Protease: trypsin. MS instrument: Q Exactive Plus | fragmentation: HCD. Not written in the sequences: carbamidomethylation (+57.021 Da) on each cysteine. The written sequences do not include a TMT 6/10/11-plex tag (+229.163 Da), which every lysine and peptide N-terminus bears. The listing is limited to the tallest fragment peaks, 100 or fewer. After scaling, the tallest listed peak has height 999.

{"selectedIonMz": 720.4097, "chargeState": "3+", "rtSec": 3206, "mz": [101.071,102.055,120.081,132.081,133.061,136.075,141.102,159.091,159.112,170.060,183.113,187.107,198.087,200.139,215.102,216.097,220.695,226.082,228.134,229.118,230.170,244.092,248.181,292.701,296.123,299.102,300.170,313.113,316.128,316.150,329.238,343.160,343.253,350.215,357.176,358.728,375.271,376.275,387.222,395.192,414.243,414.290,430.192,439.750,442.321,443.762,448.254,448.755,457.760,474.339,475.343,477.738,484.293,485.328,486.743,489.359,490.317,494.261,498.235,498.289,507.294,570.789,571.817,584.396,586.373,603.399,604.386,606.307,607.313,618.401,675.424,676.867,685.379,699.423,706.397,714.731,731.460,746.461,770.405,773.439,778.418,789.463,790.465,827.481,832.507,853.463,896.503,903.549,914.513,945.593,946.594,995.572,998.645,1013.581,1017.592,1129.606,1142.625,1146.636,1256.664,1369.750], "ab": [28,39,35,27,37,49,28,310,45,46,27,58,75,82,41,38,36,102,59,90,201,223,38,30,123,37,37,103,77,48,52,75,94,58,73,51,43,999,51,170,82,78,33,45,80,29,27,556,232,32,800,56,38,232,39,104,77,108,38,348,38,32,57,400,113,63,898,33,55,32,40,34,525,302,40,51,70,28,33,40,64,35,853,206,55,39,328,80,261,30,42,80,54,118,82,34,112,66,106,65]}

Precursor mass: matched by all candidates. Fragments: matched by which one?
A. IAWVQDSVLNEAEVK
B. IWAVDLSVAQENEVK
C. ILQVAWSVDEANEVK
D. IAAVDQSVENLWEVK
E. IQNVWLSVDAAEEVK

Selected: D, IAAVDQSVENLWEVK. The matched b and y ions number 6 for A, 4 for B, 6 for C, 18 for D and 4 for E.

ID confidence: 99%
Annotation:
imm(Q)	101.071
imm(E)	102.055
imm(W)	159.091
int. SV-CO	159.112
int. SV	187.107
int. QS-H2O	198.087
int. NL-CO	200.139
int. VD	215.102
int. QS	216.097
int. NL	228.134
int. VE	229.118
tag ion	230.170
int. DQ	244.092
int. LW	300.170
int. WE	316.128
int. SVE	316.150
int. VDQ	343.160
b_1	343.253
int. ENL	357.176
y_1	376.275
y_4-NH3++	387.222
b_2	414.290
int. VDQS	430.192
y_5-NH3++	443.762
y_2	475.343
b_3	485.328
b_4	584.396
y_3-H2O	586.373
y_3	604.386
b_5	699.423
precursor-NH3+++	714.731
y_4-NH3	773.439
y_4	790.465
b_6	827.481
b_7-H2O	896.503
y_5	903.549
b_7	914.513
b_8-H2O	995.572
b_8	1013.581
y_6	1017.592
y_7-NH3	1129.606
b_9	1142.625
y_7	1146.636
b_10	1256.664
b_11	1369.750